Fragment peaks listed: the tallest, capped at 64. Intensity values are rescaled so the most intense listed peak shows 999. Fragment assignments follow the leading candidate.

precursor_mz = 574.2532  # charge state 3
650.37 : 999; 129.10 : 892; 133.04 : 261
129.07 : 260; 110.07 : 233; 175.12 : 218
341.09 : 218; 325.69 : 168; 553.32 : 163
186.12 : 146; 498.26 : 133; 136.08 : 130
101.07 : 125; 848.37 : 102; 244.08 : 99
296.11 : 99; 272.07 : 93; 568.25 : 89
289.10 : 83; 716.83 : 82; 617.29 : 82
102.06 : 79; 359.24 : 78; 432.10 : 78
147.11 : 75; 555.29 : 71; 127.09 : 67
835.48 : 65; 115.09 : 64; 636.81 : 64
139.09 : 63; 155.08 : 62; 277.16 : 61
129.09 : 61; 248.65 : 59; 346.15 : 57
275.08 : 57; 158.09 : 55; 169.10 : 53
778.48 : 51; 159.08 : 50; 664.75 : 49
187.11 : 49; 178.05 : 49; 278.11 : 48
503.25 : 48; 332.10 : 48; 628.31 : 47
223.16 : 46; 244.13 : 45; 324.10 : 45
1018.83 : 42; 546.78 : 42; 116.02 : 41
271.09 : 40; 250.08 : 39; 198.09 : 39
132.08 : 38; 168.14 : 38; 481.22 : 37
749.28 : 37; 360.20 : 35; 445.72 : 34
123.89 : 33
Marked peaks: 175.12 y_1 +R; 359.24 y_3 +LA; 248.65 y_4++ +H; 553.32 y_5 +G; 277.16 y_5++; 650.37 y_6 +P; 325.69 y_6++; 778.48 y_7 +K; 835.48 y_8 +G; 498.26 y_9++ +C(cam); 555.29 y_10++ +N; 636.81 y_11++ +Y; 716.83 y_12++ +C(cam); 289.10 b_2 +QC(cam); 158.09 y_1-NH3; 546.78 y_10-NH3++; 628.31 y_11-NH3++; 271.09 b_2-H2O; 272.07 b_2-NH3; 432.10 b_3-NH3; 101.07 a_1; 568.25 precursor-H2O+++; 127.09 internal-PG-CO; 155.08 internal-PG; 186.12 internal-GK; 275.08 internal-NC(cam); 278.11 internal-YN; 296.11 internal-C(cam)Y-CO; 324.10 internal-C(cam)Y; 332.10 internal-NC(cam)G; 346.15 internal-C(cam)GK; 110.07 imm(H); 133.04 imm(C(cam)); 136.08 imm(Y)
Suggested sequence: QC(cam)C(cam)YNC(cam)GKPGHLAR [near certain]
PTMs: carbamidomethylation on C2, carbamidomethylation on C3 and carbamidomethylation on C6; Calculated monoisotopic mass: 1719.7392 Da; Bond coverage: 11 of 13; Protein: CCHC-type zinc finger nucleic acid binding protein (CNBP, P62633); Location: 96-109; Neutral mass: 1719.738 Da; Termini: one end was not made by the enzyme; Stretches of unproven order: Q1-C2, L12-A13

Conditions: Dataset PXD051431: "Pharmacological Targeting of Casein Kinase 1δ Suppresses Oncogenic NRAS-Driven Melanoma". The sample derives from Homo sapiens. Conditions of this sample: strain: SK-MEL-103; material: cells; treatment: bait: empty vector (FLAG-S); extract: tandem affinity purification (anti-FLAG then S-protein). Cleavage enzyme: trypsin. The fragmentation method was HCD, and the measurements were made on Q Exactive.